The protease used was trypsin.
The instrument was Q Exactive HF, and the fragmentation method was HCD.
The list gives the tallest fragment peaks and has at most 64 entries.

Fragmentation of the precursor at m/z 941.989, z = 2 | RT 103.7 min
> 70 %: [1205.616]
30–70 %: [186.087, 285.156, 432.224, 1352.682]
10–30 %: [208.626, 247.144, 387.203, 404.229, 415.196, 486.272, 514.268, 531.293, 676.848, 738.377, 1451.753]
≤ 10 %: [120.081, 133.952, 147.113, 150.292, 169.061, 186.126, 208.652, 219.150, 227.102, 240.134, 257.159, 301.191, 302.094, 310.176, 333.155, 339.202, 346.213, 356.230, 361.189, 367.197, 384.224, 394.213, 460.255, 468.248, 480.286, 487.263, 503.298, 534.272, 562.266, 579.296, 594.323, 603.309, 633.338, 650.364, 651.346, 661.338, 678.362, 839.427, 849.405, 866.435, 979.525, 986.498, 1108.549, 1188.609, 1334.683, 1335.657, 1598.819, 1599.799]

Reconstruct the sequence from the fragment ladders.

The precursor appears at m/z 941.989 with charge 2+; its neutral mass is 1881.963 Da.

We read the y series from the C-terminus, starting from water plus a proton (19.018):
y1 147.113: +128.095 = K
y2 310.176: +163.063 = Y
y3 367.197: +57.021 = G
y4 480.286: +113.089 = L/I
y5 594.323: +114.037 = N
y6 651.346: +57.023 = G
y7 738.377: +87.031 = S
y8 866.435: +128.058 = Q
y9 979.525: +113.090 = L/I
y11 1205.616: +226.091 = a gap that may be E + P (this step gives no order)
y12 1352.682: +147.066 = F
y13 1451.753: +99.071 = V
y14 1598.819: +147.066 = F
Delta mass, final y ion to intact peptide (MH+): 284.15 = a gap that may be Q + R (this step gives no order)

Beginning at a proton (1.007), read the b ions from the N-terminus:
b2 186.087: +185.080 = a gap that may be A + N, or G + Q (this step gives no order)
b3 285.156: +99.069 = V
b4 432.224: +147.068 = F
b5 531.293: +99.069 = V
b6 678.362: +147.069 = F

Reading, N- to C-terminus: [gap 185.080]VFVF[gap 226.091]LQSGNLGYK (unresolved stretches are given as masses). Leu and Ile weigh the same, so both are written L.

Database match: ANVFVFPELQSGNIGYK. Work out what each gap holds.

- AN: calculated 185.080, observed 185.080
- PE: calculated 226.095, observed 226.091
Peptide mass: 1881.962 Da (calculated).

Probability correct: 98%
Annotation: 120.081 -> immonium F, 147.113 -> y1, 169.061 -> b2-17, 186.087 -> b2, 219.150 -> internal VF-28, 227.102 -> internal PE, 247.144 -> internal VF, 257.159 -> a3, 285.156 -> b3, 310.176 -> y2, 346.213 -> internal VFV, 361.189 -> internal NVF, 367.197 -> y3, 394.213 -> internal FVF, 404.229 -> a4, 415.196 -> b4-17, 432.224 -> b4, 460.255 -> internal NVFV, 468.248 -> internal PELQ, 480.286 -> y4, 503.298 -> a5, 514.268 -> b5-17, 531.293 -> b5, 594.323 -> y5, 603.309 -> y11^2, 650.364 -> a6, 651.346 -> y6, 661.338 -> b6-17, 676.848 -> y12^2, 678.362 -> b6, 738.377 -> y7, 849.405 -> y8-17, 866.435 -> y8, 979.525 -> y9, 1205.616 -> y11, 1334.683 -> y12-18, 1335.657 -> y12-17, 1352.682 -> y12, 1451.753 -> y13, 1598.819 -> y14